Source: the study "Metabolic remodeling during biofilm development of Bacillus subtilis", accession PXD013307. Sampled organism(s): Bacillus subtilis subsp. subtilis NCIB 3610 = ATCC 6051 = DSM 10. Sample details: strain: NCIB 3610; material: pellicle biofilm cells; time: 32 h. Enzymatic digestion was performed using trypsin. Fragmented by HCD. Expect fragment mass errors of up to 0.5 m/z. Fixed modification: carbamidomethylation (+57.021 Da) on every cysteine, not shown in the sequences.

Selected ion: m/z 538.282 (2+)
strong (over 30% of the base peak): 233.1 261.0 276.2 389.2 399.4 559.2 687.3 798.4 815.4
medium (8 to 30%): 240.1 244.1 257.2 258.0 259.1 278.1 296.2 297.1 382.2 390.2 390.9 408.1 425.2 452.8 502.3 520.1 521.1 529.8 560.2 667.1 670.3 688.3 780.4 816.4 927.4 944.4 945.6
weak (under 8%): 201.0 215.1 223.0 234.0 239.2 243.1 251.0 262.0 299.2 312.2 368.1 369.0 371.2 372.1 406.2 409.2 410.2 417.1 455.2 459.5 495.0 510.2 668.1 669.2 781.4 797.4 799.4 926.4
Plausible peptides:
- MEQQGLITR 99%
Mods: none; Elemental formula: C44H78N14O15S; Calculated mass: 1074.5492 Da; Intensity explained: 60%; Cleavages seen: 6 of 8; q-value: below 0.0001; Protein: Organic hydroperoxide resistance transcriptional regulator (ohrR, O34777); Observed mass: 1074.549 Da
Matched peaks:
ion	m/z
a2	233.1
b2-H2O	243.1
b2	261.0
y2	276.2
y3	389.2
y3 iso1	390.2
y7++	408.1
y4	502.3
y5	559.2
y5 iso1	560.2
b6-H2O	669.2
y6-NH3 or b6-NH3	670.3
b6 or y6	687.3
y7-H2O	797.4
y7-NH3	798.4
y7-NH3 iso1	799.4
y7	815.4
y7 iso1	816.4
y8-H2O	926.4
y8-NH3	927.4
y8	944.4
y8 iso1	945.6